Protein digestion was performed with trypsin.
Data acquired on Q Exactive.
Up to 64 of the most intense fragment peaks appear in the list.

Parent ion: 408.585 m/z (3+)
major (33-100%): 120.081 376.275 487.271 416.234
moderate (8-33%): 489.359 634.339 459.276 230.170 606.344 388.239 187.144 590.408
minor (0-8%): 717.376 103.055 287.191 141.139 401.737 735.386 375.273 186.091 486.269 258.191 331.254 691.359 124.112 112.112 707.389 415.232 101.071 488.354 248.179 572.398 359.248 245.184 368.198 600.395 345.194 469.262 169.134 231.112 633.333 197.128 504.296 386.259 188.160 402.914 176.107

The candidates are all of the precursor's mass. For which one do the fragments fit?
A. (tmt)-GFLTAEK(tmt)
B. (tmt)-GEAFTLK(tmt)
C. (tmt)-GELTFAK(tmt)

(tmt)-GEAFTLK(tmt), candidate B.

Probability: 0.99
What each peak is:
376.275  y(1) +K(tmt)
489.359  y(2) +L
245.184  y(2)(2+)
590.408  y(3) +T
287.191  b(1) +(tmt)-G
416.234  b(2) +E
487.271  b(3) +A
634.339  b(4) +F
735.386  b(5) +T
359.248  y(1)-NH3
572.398  y(3)-H2O
469.262  b(3)-H2O
717.376  b(5)-H2O
388.239  a(2)
459.276  a(3)
606.344  a(4)
707.389  a(5)
120.081  immonium F
230.170  intact tag